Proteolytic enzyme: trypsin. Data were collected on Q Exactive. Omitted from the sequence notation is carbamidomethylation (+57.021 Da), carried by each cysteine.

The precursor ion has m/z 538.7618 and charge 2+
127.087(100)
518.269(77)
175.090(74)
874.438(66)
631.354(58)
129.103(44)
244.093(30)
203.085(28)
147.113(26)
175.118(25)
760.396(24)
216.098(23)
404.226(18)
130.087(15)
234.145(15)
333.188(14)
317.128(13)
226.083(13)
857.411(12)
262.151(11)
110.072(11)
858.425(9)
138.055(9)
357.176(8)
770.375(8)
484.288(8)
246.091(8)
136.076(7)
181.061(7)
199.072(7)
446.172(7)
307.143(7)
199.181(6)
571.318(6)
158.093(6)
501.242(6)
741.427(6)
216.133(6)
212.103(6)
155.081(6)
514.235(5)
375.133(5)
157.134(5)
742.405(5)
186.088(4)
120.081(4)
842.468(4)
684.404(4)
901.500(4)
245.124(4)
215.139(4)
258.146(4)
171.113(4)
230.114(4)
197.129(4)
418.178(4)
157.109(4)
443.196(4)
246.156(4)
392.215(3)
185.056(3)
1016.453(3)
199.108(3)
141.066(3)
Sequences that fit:
* AMNEINAASR: high
Modifications: none
Error: +0.9 ppm
Bond coverage: 8 of 9
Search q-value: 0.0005
Neutral mass: 1075.509 Da
Ion assignments:
175.118  y1
262.151  y2
333.188  y3
404.226  y4
518.269  y5
631.354  y6
760.396  y7
874.438  y8
203.085  b2
317.128  b3
446.172  b4
157.109  y1-H2O
158.093  y1-NH3
245.124  y2-NH3
501.242  y5-NH3
857.411  y8-NH3
175.090  a2
418.178  a4
186.088  int(NA)
212.103  int(AAS-H2O)
216.098  int(NE-CO)
226.083  int(NE-H2O)
230.114  int(AAS)
244.093  int(NE)
246.091  int(MN)
357.176  int(NEI)
375.133  int(MNE)